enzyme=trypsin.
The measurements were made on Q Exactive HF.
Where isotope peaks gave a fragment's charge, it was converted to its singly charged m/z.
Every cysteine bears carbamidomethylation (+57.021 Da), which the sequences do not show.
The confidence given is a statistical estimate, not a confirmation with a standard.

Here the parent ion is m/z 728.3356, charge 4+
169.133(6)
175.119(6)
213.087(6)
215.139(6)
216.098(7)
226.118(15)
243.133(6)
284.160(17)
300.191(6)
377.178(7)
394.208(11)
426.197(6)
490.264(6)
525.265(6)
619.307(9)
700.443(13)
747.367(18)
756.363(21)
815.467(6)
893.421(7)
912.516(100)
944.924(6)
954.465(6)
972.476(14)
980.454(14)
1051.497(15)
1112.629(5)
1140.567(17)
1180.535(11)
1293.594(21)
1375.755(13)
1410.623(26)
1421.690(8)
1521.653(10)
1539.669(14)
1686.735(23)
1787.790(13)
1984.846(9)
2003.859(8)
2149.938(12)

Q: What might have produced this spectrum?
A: STLMNTLFNTTFETEEASHHEESVR 0.99

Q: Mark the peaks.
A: 175.119 is y1, 215.139 is internal TL, 216.098 is internal NT, 284.160 is b3-H2O, 490.264 is y4, 619.307 is y5, 756.363 is y6, 893.421 is y7, 944.924 is y16++, 980.454 is y8, 1051.497 is y9, 1180.535 is y10, 1410.623 is y12, 1521.653 is y13-H2O, 1539.669 is y13, 1686.735 is y14, 1787.790 is y15, 1984.846 is y17-H2O, 2149.938 is y18

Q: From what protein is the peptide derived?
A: Septin-8 (I79_004325, G3H2B7), residues 55 to 79 (other genes whose proteins hold it: 1).

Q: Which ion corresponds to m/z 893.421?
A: That peak, m/z 893.421, is y7: the last 7 residues (HHEESVR), charge 1+.

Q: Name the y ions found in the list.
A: y1, y4, y5, y6, y7, y8, y9, y10, y12, y13, y14, y15, y16 and y18.